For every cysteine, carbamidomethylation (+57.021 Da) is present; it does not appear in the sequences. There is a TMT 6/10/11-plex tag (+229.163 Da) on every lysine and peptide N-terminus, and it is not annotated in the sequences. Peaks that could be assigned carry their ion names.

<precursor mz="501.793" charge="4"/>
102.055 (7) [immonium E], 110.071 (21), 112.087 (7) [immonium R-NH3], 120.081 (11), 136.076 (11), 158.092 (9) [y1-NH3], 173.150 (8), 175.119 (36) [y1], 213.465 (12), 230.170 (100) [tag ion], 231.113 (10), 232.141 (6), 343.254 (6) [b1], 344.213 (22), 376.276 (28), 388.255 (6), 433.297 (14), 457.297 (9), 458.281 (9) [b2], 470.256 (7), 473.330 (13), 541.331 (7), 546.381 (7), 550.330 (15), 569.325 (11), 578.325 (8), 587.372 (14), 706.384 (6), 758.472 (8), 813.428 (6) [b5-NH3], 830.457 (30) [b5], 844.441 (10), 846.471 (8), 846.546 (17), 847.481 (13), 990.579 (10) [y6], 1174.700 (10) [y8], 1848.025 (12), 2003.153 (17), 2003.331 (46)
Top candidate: IDRTDAISEEKLR
Probability correct: 0.90
Mods: only the fixed ones | Elemental formula: C80[13C]8H152N22[15N]2O28 | Monoisotopic mass: 2003.1417 Da | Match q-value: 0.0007 | Source protein: Small COPII coat GTPase SAR1A (SAR1A, Q9NR31) | Species: Homo sapiens | Precursor neutral mass: 2003.143 Da

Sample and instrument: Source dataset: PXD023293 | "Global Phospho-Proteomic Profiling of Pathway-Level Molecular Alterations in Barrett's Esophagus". The sample was prepared from Homo sapiens. Proteins were digested with trypsin. MS instrument: Q Exactive HF-X. The peak lists were processed by MaxQuant, which moves fragments of known charge to their 1+ m/z.